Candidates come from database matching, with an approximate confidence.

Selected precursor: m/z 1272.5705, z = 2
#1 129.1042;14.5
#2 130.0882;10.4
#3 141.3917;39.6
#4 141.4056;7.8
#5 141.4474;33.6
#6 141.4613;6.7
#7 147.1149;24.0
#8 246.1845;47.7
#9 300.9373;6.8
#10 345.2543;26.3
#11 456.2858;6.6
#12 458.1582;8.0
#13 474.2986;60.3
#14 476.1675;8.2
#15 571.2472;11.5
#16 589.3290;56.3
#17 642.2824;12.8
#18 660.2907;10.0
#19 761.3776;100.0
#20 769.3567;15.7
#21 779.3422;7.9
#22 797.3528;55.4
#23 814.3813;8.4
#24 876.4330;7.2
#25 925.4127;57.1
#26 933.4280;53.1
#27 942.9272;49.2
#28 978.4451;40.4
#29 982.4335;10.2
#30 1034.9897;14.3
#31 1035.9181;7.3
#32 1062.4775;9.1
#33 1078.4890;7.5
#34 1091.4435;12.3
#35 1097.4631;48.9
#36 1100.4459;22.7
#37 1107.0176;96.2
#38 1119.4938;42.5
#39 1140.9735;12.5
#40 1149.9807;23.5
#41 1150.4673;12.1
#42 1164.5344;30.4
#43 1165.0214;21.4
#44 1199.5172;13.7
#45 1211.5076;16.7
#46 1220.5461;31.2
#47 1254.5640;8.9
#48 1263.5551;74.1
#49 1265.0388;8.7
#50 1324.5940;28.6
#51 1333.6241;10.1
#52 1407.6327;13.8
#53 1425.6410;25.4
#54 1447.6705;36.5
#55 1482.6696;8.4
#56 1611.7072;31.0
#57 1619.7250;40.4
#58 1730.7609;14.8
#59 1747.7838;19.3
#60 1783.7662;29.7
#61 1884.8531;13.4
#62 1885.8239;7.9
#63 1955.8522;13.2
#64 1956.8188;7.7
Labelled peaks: 129.1042 (y1-H2O); 130.0882 (y1-NH3); 147.1149 (y1); 246.1845 (y2); 345.2543 (y3); 456.2858 (y4-H2O); 458.1582 (b5-H2O); 474.2986 (y4); 476.1675 (b5); 571.2472 (b6-H2O); 589.3290 (y5); 642.2824 (b7-H2O); 660.2907 (b7); 761.3776 (y7); 769.3567 (a8); 779.3422 (b8-H2O); 797.3528 (b8); 925.4127 (b9); 933.4280 (y9); 942.9272 (y18^2+); 978.4451 (y19^2+); 982.4335 (b10); 1034.9897 (y20^2+); 1035.9181 (b21^2+); 1062.4775 (y10); 1091.4435 (b22-H2O^2+); 1097.4631 (b11); 1100.4459 (b22^2+); 1107.0176 (y22^2+); 1119.4938 (y11); 1140.9735 (b23-H2O^2+); 1149.9807 (b23^2+); 1164.5344 (y23^2+); 1199.5172 (b24^2+); 1211.5076 (b12); 1220.5461 (y12); 1263.5551 (parent-H2O^2+); 1324.5940 (b13); 1333.6241 (y13); 1407.6327 (b14-H2O); 1425.6410 (b14); 1447.6705 (y14); 1482.6696 (b15); 1611.7072 (b16); 1619.7250 (y16); 1730.7609 (y17-NH3); 1747.7838 (y17); 1783.7662 (b18); 1884.8531 (y18)
Suggested sequence: SEDGSIAHQGDNLTGEGDGDDEVVK
Confidence: 0.99
Modified residues: none
Formula: C101H158N30O47
Theoretical neutral mass: 2543.0896 Da
Explained intensity: 88%
Bond coverage: 20 of 24
Protein: TerD family protein (RAK27_13145, A0AAW9JVI9)
Location: 80-104
Organism: Carnobacterium maltaromaticum
Observed mass: 2543.126 Da
Order taken from the database: S1-E2, G4-S5, G17-D18, G19-D20

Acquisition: Experimental condition: material: bacterial cells; medium: meat simulation medium; time: exponential growth phase. Digested with trypsin. Instrument = Q Exactive HF-X; fragmentation = HCD.